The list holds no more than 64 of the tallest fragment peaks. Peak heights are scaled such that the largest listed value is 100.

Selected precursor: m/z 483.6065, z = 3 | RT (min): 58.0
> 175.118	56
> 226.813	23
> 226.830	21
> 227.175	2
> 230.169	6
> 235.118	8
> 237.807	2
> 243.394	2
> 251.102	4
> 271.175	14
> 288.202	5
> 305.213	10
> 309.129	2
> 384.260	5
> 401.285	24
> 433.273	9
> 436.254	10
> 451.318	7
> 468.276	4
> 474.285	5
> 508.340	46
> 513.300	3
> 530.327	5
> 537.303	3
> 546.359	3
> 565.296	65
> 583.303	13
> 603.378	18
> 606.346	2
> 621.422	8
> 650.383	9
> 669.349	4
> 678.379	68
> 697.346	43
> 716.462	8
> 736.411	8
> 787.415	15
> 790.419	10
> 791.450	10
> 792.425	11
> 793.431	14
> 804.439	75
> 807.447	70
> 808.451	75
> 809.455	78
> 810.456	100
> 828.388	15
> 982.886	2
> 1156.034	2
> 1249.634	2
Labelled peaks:
305.213 → tag ion
451.318 → y1
468.276 → b1
508.340 → y2
565.296 → b2-H2O
583.303 → b2
621.422 → y3
669.349 → a3
697.346 → b3
828.388 → b4
Ranking:
* [TMTpro]-YDNMIGK[TMTpro] | secure
Mods: a TMTpro tag on the N-terminus and a TMTpro tag on K7
Formula: C52[13C]14H107N11[15N]4O18S
Calculated mass: 1447.7990 Da
Precursor error: -0.9 ppm
Intensity explained: 21%
Backbone bonds with an ion: 6 of 6
Protein: Nitrogen fixation specific regulatory protein NifA (nifA, Q6MRD2)
Position in protein: 215-221
Taxon: Bdellovibrio bacteriovorus
Neutral mass: 1447.798 Da

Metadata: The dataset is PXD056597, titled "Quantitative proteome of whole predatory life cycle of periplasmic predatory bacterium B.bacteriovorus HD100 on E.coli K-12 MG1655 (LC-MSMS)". Material from Bdellovibrio bacteriovorus HD100 was analysed. Experimental condition: strain: HD100 and K-12 MG1655; material: cell pellet; genotype: wild type; medium: Ca/HEPES buffer. The protease here was trypsin. Data were collected on Orbitrap Fusion Lumos.